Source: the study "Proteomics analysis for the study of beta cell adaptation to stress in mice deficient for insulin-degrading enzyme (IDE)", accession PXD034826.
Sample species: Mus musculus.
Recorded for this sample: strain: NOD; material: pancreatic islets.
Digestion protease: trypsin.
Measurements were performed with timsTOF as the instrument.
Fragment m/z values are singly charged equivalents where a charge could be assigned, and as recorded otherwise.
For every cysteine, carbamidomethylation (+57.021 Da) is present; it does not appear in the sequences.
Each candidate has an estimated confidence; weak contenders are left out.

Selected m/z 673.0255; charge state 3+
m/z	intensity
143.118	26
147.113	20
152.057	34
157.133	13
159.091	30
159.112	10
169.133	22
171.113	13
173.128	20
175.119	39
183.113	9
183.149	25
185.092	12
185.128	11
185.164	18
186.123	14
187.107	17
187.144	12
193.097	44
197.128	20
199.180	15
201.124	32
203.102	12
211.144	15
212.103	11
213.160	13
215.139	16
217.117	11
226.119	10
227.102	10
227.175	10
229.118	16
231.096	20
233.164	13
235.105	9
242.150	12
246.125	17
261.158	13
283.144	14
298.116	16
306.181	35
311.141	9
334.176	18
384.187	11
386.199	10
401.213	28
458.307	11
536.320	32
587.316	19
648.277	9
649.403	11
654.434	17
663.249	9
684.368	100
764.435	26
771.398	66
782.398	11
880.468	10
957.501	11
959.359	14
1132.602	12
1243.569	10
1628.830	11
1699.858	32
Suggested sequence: TELGLQSIAFSVSPSVPER - high
Mods: none
Molecular formula: C89H145N23O30
Backbone bonds with an ion: 7 of 18
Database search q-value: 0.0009
Source protein: Fucose-1-phosphate guanylyltransferase (Fpgt, G5E8F4)
Precursor neutral mass: 2016.055 Da
Order not fixed by the main ion series: T1-E2, L3-F10, S11-V12, S15-V16, P17-E18
Fragment annotation:
143.118	26	?
147.113	20	?
152.057	34	?
157.133	13	?
159.091	30	?
159.112	10	?
169.133	22	?
171.113	13	?
173.128	20	?
175.119	39	y1
183.113	9	?
183.149	25	?
185.092	12	?
185.128	11	?
185.164	18	?
186.123	14	?
187.107	17	?
187.144	12	?
193.097	44	?
197.128	20	?
199.180	15	?
201.124	32	?
203.102	12	a2
211.144	15	?
212.103	11	?
213.160	13	?
215.139	16	?
217.117	11	?
226.119	10	?
227.102	10	?
227.175	10	?
229.118	16	?
231.096	20	b2
233.164	13	?
235.105	9	?
242.150	12	?
246.125	17	?
261.158	13	?
283.144	14	?
298.116	16	?
306.181	35	?
311.141	9	?
334.176	18	y6-NH3²⁺
384.187	11	y3-NH3
386.199	10	y7²⁺
401.213	28	y3
458.307	11	?
536.320	32	?
587.316	19	y5
648.277	9	?
649.403	11	?
654.434	17	?
663.249	9	?
684.368	100	y6
764.435	26	?
771.398	66	y7
782.398	11	?
880.468	10	?
957.501	11	y9
959.359	14	?
1132.602	12	?
1243.569	10	?
1628.830	11	?
1699.858	32	?